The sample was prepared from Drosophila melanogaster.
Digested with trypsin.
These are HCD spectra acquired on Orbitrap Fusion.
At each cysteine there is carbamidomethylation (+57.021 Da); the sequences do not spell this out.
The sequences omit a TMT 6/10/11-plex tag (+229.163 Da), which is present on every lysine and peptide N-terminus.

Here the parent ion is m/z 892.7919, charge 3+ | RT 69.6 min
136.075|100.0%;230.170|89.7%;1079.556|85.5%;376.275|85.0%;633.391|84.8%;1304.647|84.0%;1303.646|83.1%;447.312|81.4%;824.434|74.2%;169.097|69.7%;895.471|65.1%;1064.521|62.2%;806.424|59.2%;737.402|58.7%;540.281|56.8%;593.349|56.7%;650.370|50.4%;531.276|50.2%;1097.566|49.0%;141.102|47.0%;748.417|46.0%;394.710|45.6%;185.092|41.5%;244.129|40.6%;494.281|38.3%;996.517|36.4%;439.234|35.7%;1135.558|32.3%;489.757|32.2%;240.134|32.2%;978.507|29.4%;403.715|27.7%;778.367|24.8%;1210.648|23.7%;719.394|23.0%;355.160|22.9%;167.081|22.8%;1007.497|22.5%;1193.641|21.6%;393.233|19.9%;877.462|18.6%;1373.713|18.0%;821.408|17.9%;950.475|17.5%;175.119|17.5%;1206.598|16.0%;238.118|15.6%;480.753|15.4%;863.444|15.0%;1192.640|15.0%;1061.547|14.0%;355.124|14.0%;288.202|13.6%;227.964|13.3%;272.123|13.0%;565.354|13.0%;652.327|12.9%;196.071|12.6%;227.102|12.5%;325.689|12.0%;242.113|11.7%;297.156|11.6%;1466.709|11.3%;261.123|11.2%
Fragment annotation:
136.075,imm(Y)
141.102,int PA-CO
169.097,int PA
230.170,whole tag
240.134,int PAA
244.129,int VGS
261.123,int YP
297.156,int PAAG
376.275,y1
393.233,b1
447.312,y2
494.281,b2
565.354,a3
593.349,b3
633.391,y3
650.370,b4
652.327,y11(2+)
719.394,b5-H2O
737.402,b5
748.417,y4
806.424,b6-H2O
824.434,b6
863.444,y5
877.462,b7-H2O
895.471,b7
950.475,y6
978.507,b8-H2O
996.517,b8
1007.497,y7
1064.521,y8
1079.556,b9-H2O
1097.566,b9
1135.558,y9
1192.640,b10-H2O
1193.641,b10-H2O+i
1206.598,y10
1210.648,b10
1303.646,y11
1304.647,y11+i
1373.713,b11
1466.709,y12
Candidates, best first:
1. YTVGSSATTLYPAAGGSDDWAK [99%]
Mods: only the fixed ones | Chemical formula: C114[13C]8H184N26[15N]2O39 | Monoisotopic mass: 2675.3485 Da | Bond coverage: 21 of 21 | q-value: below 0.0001 | Species: Drosophila melanogaster | Precursor neutral mass: 2675.354 Da | Order not fixed by the main ion series: none